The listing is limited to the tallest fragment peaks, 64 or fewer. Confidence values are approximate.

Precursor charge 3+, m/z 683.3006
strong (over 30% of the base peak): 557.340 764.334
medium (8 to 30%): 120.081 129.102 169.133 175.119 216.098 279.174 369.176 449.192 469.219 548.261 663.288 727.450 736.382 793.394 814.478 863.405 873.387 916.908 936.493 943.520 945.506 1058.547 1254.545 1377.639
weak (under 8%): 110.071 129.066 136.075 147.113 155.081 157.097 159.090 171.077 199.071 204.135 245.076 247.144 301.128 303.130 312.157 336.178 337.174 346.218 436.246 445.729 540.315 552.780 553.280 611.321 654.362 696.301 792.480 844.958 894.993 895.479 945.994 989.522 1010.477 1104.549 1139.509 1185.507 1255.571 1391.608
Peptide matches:
- TNSPAWHDEFVTDVCNGR (99%)
Mods: none | Mass error: -2.6 ppm | Bonds covered: 12 of 17 | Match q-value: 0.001 | Order not shown by the fragments: T1-N2, P4-W6, C15-G17
Explained peaks:
- Imm-H, 110.07
- Imm-F, 120.08
- Imm-W, 159.09
- y1, 175.12
- b2-NH3, 199.07
- b2, 216.10
- b3, 303.13
- y4, 449.19
- y5, 548.26
- y6, 663.29
- y12^2, 696.30
- y7, 764.33
- y8, 863.41
- y15^2, 873.39
- y16^2, 916.91
- y9, 1010.48
- y10, 1139.51
- b10, 1185.51
- y11, 1254.55
- y12, 1391.61

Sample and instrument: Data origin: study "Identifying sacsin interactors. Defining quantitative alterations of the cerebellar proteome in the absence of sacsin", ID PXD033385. The study covers Homo sapiens and Mus musculus. Proteolytic enzyme: trypsin. The fragmentation method was HCD.